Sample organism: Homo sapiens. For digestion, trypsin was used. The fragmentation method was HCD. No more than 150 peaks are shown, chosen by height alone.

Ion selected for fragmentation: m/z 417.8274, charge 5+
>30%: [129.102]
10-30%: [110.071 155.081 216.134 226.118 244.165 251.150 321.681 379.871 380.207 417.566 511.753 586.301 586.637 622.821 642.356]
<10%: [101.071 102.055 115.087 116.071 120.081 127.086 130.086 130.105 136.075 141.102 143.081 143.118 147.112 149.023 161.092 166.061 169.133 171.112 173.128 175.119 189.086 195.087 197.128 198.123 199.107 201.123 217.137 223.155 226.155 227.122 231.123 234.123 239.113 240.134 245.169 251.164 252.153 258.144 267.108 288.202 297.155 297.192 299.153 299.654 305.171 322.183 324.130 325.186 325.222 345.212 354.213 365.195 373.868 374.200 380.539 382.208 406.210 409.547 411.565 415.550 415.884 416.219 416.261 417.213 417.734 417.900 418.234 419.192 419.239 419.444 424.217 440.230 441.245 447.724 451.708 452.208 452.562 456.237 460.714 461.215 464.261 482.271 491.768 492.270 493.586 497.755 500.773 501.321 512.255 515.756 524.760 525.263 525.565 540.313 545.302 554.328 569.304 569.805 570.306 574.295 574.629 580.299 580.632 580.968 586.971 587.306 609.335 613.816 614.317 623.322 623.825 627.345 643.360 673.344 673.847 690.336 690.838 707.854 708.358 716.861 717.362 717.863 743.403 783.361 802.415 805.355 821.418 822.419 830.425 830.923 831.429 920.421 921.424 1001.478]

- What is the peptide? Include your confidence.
  ISKPGAVSTPVKHADDHTPK
Match confidence: secure

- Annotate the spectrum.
  147.11 (y1), 244.17 (y2), 345.21 (y3), 482.27 (y4), 299.15 (y5^2), 783.36 (y7), 920.42 (y8), 460.71 (y8^2), 524.76 (y9^2), 574.30 (y10^2), 622.82 (y11^2), 415.55 (y11^3), 673.34 (y12^2), 716.86 (y13^2), 830.43 (y16^2), 586.30 (y17^3), 201.12 (b2), 554.33 (b6), 129.10 (y1-18), 130.09 (y1-17), 226.16 (y2-18), 464.26 (y4-18), 451.71 (y8-18^2), 515.76 (y9-18^2), 613.82 (y11-18^2), 707.85 (y13-18^2), 821.42 (y16-18^2), 173.13 (a2), 226.12 (int(PGA)), 240.13 (int(AVS-18)), 258.14 (int(AVS)), 324.13 (int(HAD)), 325.19 (int(PGAV)), 325.22 (int(PVK)), 354.21 (int(KPGA)), 110.07 (imm(H)), 130.11 (y1-18+i), 227.12 (int(PGA)+i), 245.17 (y2+i), 299.65 (y5^2+i), 415.88 (y11^3+i), 416.22 (y11^3+2i), 452.21 (y8-18^2+i), 461.22 (y8^2+i), 525.26 (y9^2+i), 586.64 (y17^3+i), 586.97 (y17^3+2i), 587.31 (y17^3+3i), 614.32 (y11-18^2+i), 623.32 (y11^2+i), 623.83 (y11^2+2i), 673.85 (y12^2+i), 708.36 (y13-18^2+i), 717.36 (y13^2+i), 717.86 (y13^2+2i), 830.92 (y16^2+i), 831.43 (y16^2+2i), 921.42 (y8+i)

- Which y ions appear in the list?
  y1, y2, y3, y4, y5, y7, y8, y9, y10, y11, y12, y13, y16 and y17.